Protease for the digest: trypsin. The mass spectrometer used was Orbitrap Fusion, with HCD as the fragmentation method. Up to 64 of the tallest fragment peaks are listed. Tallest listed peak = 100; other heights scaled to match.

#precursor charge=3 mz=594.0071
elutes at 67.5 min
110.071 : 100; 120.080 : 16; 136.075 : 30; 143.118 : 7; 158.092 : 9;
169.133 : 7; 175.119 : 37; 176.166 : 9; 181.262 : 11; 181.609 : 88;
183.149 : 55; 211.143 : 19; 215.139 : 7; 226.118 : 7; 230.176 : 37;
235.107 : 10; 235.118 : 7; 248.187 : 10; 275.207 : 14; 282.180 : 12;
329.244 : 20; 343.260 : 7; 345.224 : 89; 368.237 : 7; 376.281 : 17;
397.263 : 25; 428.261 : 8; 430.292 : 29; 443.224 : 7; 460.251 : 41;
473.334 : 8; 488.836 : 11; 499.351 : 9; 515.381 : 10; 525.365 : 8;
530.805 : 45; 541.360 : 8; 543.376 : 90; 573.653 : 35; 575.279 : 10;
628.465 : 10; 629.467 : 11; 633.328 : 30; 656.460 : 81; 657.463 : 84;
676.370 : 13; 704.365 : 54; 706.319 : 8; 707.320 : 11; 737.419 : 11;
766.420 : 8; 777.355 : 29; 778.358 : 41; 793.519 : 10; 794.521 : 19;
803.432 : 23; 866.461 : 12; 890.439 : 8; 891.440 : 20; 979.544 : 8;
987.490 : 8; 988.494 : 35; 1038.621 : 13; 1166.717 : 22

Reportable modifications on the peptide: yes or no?
Yes, the peptide carries a TMT 6/10/11-plex tag on the N-terminus.

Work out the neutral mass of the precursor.
1778.999 Da. Working: subtract the proton mass 1.00728 from the m/z, then multiply by 3.

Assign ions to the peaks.
110.071: imm(H) | 158.092: y1-17 | 175.119: y1 | 183.149: int(PI-28) | 211.143: int(PI) | 215.139: int(TL) | 235.118: int(HP) | 282.180: int(PIA) | 345.224: y3 | 397.263: b5^2+ | 430.292: b2 | 443.224: y4-17 | 460.251: y4 | 515.381: a3 | 525.365: b3-18 | 543.376: b3 | 575.279: y5 | 656.460: b4 | 706.319: y6 | 777.355: y7 | 793.519: b5 | 890.439: y8 | 987.490: y9

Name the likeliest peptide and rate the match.
* [+229.1629]-VTLIHPIAMDDGLR (confident, 99%)

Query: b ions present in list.
b2, b3, b4 and b5.

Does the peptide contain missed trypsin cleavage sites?
None present.

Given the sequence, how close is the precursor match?
Calc. m/z 594.0045, error +4.4 ppm.

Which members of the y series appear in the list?
y1, y3, y4, y5, y6, y7, y8 and y9.